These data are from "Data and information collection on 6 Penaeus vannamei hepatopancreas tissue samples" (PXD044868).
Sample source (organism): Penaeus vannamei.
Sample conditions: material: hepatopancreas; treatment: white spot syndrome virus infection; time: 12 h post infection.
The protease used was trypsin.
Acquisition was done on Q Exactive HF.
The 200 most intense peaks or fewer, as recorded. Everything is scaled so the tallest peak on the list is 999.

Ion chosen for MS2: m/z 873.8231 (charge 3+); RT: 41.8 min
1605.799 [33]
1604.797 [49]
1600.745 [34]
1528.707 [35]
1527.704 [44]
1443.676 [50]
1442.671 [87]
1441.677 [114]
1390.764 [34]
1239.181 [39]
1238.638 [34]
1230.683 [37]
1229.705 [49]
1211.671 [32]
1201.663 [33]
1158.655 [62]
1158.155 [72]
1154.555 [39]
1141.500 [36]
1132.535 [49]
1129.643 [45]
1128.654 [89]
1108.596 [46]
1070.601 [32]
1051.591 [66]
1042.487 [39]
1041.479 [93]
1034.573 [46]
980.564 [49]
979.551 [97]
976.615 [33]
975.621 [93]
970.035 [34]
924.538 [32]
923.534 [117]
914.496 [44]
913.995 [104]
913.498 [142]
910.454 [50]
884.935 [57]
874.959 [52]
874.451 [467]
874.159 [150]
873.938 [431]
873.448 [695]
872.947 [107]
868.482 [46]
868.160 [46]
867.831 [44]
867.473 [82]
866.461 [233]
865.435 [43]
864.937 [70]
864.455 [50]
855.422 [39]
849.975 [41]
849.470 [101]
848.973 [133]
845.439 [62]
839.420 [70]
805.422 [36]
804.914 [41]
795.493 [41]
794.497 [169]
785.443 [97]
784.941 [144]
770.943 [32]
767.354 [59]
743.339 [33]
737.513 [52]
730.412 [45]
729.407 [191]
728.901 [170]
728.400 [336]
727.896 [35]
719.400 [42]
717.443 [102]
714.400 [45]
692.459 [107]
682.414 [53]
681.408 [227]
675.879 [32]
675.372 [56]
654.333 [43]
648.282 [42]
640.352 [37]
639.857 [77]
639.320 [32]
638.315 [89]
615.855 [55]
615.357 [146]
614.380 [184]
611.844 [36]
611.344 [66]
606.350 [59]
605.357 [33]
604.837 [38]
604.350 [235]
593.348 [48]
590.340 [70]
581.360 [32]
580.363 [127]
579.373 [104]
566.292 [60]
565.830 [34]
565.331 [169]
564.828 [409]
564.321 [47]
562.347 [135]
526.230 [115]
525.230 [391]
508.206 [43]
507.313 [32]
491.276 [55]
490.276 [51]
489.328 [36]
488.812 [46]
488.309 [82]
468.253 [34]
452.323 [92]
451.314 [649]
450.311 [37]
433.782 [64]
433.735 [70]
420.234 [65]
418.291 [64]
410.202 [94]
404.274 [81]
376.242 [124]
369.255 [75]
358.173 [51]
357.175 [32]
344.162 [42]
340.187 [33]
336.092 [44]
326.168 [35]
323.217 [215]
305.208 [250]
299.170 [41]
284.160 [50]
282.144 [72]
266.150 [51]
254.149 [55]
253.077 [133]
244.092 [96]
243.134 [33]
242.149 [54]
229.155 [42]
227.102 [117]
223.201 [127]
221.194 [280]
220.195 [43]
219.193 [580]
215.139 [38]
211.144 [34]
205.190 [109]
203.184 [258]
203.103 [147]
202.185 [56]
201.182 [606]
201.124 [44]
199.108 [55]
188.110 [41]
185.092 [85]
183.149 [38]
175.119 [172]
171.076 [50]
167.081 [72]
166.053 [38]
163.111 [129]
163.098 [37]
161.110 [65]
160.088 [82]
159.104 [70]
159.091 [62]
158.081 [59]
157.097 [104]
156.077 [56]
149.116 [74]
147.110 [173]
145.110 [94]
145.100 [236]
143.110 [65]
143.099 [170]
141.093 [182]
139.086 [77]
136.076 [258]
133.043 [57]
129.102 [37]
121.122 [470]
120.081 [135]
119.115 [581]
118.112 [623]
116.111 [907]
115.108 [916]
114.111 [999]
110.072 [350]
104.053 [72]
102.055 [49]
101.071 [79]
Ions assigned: tag reporter at 114.11, tag reporter at 115.11, tag reporter at 116.11, y1 at 451.31, tag reporter at 118.11, tag reporter at 119.12, tag reporter at 121.12, b4++ at 564.83, b7++ at 728.40, y3 at 681.41, b7++ iso2 at 729.41, b7++ iso1 at 728.90, y4 at 794.50, b4++ iso1 at 565.33, b5++ at 615.36, b8++ at 784.94, b10++ at 913.50, y2-H2O at 562.35, b9++ at 848.97, y2 at 580.36, y5 at 923.53, b10++ iso1 at 914.00, b9++ iso1 at 849.47, b8++ iso1 at 785.44, b4 at 1128.65, imm Q at 101.07, b1++ at 369.26, y6 at 1051.59, b2++ at 433.78, b5-H2O++ at 606.35, b5++ iso1 at 615.86, y3 iso1 at 682.41, b1 at 737.51, imm E at 102.06, b5 at 1229.71, prec-H2O+++ iso1 at 868.16, y6-NH3 at 1034.57, b10++ iso2 at 914.50, prec-H2O+++ at 867.83, b7-H2O++ at 719.40, b9++ iso2 at 849.98, b11++ at 970.04, b4++ iso2 at 565.83, y9 at 1390.76, int PEL at 340.19, y5 iso1 at 924.54, b5-H2O at 1211.67, b3++ at 507.31
Possible sequences:
1. [iTRAQ8plex]-K[iTRAQ8plex]EFDTPELQELTEK[iTRAQ8plex] (99%)
Formula: C96[13C]21H191N26[15N]3O37
Calculated monoisotopic mass: 2618.4571 Da
Explained intensity: 39%
Backbone bonds with an ion: 12 of 13
Measured neutral mass: 2618.447 Da